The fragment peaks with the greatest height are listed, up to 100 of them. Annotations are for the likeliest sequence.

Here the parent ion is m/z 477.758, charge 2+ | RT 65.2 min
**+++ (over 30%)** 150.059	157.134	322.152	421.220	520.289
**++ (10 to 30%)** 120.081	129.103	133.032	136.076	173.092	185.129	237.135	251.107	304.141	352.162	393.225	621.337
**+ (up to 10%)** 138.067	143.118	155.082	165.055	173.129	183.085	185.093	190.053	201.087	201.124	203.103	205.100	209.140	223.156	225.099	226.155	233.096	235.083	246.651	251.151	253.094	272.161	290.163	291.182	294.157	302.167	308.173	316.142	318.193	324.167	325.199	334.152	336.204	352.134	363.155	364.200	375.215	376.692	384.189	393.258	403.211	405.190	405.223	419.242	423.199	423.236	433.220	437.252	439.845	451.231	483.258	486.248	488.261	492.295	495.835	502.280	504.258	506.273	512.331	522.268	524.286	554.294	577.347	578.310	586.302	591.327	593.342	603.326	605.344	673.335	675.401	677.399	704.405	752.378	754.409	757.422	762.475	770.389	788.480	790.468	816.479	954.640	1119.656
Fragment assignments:
  150.06 y1 +M
  251.11 y2 +T
  586.30 y5 +HVV
  673.34 y6 +S
  770.39 y7 +P
  185.13 b2 +AL
  506.27 b5 +PSH
  605.34 b6 +V
  704.41 b7 +V
  233.10 y2-H2O
  752.38 y7-H2O
  376.69 y7-H2O^2
  488.26 b5-H2O
  157.13 a2
  577.35 a6
  304.14 PSH-H2O internal
  322.15 PSH internal
  324.17 SHV internal
  336.20 HVV internal
  421.22 PSHV internal
  423.24 SHVV internal
  437.25 HVVT internal
  520.29 PSHVV internal
  621.34 PSHVVT internal
Top candidate: ALPSHVVTM
P(correct): 99%
Other contenders: n/a
Modified residues: none
Elemental formula: C42H71N11O12S
Theoretical neutral mass: 953.5004 Da
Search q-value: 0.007
Protein match: Citrate synthase, mitochondrial (CS, O75390)
Location: 146-154
Species: Homo sapiens
Stretches of unproven order: A1-L2

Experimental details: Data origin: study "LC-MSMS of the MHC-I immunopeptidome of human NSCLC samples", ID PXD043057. Taxonomy: Homo sapiens. Recorded for this sample: material: lung tumor tissue; clinical group: non-small cell lung carcinoma; extract: MHC class I immunoprecipitation (W6/32), eluted peptides. Protease treatment was omitted before the peptides were measured. MS instrument: orbitrap.